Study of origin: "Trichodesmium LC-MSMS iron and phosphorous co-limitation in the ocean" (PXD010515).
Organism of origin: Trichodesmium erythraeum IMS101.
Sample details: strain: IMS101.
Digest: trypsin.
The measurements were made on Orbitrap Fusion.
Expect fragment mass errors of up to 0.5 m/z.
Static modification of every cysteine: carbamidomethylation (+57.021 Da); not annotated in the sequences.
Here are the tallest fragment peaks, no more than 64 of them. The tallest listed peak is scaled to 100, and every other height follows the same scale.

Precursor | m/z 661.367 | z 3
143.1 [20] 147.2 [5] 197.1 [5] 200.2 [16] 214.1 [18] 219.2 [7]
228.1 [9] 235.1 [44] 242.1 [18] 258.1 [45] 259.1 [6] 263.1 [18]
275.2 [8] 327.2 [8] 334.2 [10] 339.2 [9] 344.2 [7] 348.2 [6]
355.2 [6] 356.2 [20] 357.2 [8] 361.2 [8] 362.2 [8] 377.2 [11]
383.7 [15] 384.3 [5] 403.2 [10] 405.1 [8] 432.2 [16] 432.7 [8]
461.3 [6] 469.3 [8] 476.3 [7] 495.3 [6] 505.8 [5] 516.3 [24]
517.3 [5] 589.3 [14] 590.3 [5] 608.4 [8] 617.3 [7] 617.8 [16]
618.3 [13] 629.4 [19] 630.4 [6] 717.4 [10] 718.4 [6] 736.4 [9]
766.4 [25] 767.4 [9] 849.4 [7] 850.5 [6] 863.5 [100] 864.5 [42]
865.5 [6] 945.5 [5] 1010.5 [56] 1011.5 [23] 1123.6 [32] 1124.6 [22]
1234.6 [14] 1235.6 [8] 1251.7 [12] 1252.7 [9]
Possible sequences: {"AADFVNLQIFPHILQGAK": "99%"}
PTMs: none; Molecular formula: C93H144N24O24; Calculated monoisotopic mass: 1981.0785 Da; Explained intensity: 61%; Bond coverage: 14 of 17; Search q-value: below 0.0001; Protein match: NAD(P)H-quinone oxidoreductase subunit H (ndhH, Q10VG2); Protein positions: 357-374; Taxon: Trichodesmium erythraeum; Observed mass: 1981.079 Da
Identified fragments: y1 = 147.2; y3 = 275.2; y4 = 403.2; y5 = 516.3; y6 = 629.4; y7 = 766.4; y7++ = 383.7; y8 = 863.5; y8++ = 432.2; y9 = 1010.5; y9++ = 505.8; y10 = 1123.6; y11 = 1251.7; b2 = 143.1; b3 = 258.1; b4 = 405.1; b6 = 618.3; y2-H2O = 200.2; y11-H2O++ = 617.3; a4 = 377.2; a5 = 476.3; y5 M+1 = 517.3; y6 M+1 = 630.4; y7 M+1 = 767.4; y8 M+1 = 864.5; y9 M+1 = 1011.5; y10 M+1 = 1124.6; y11 M+1 = 1252.7